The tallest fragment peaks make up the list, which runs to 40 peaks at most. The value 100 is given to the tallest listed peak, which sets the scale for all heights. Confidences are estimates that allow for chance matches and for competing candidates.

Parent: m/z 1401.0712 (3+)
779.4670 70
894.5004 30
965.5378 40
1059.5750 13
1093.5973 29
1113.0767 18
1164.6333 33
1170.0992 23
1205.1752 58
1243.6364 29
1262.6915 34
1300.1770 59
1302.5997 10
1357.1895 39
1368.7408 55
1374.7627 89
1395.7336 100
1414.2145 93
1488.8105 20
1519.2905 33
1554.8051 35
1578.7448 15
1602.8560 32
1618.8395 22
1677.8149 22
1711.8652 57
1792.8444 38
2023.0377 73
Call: [Acetyl]-AQQAADK[TMTpro]Y[Phospho]LYVDK[TMTpro]NFINNPLAQADWAAK[TMTpro] [0.85]; else [Acetyl]-AQQAADK[TMTpro]YLY[Phospho]VDK[TMTpro]NFINNPLAQADWAAK[TMTpro] [0.10]
Same sequence; the site is what is uncertain.
Mods: acetylation on the N-terminus, a TMTpro tag on K7, phosphorylation on Y8, a TMTpro tag on K13 and a TMTpro tag on K28 | Calculated mass: 4200.1867 Da | Precursor mass error: +1.2 ppm | Explained intensity: 80% | Bonds covered: 16 of 27 | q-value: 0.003 | Protein match: Myosin-9 (MYH9, P35579) | Residues: 2-29 | Taxon: Homo sapiens | Observed mass: 4200.192 Da
Peak labels, taking the likeliest candidate: 779.47 -> y4+ | 894.50 -> y5+ | 965.54 -> y6+ | 1059.58 -> b7+ | 1093.60 -> y7+ | 1113.08 -> b13++ | 1164.63 -> y8+ | 1170.10 -> b14++ | 1205.18 -> y16++ | 1243.64 -> b15++ | 1262.69 -> y17++ | 1300.18 -> b16++ | 1302.60 -> b8+ | 1357.19 -> b17++ | 1374.76 -> y10+ | 1414.21 -> b18++ | 1488.81 -> y11+ | 1519.29 -> b20++ | 1554.81 -> b21++ | 1578.74 -> b10+ | 1602.86 -> y12+ | 1618.84 -> b22++ | 1677.81 -> b11+ | 1711.87 -> b24++ | 1792.84 -> b12+

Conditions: The sample is from Homo sapiens. Phosphoproteomics study of how lung adenocarcinoma cells with ROS1 fusions adapt their signalling shortly after ALK/ROS1 kinase inhibition, focusing on Mig6 and EGFR feedback. Patient-derived ROS1 fusion cells (Cuto28) were treated with DMSO, afatinib, crizotinib or entrectinib, alone or combined with afatinib, in triplicate. The samples were TMT-multiplexed with a pooled boosting channel and profiled for tyrosine and global phosphorylation. Conditions of this sample: strain: Cuto28 (ROS1 fusion lung adenocarcinoma cell line); material: cells. Proteins were subjected to digestion with trypsin. Measured on Q Exactive.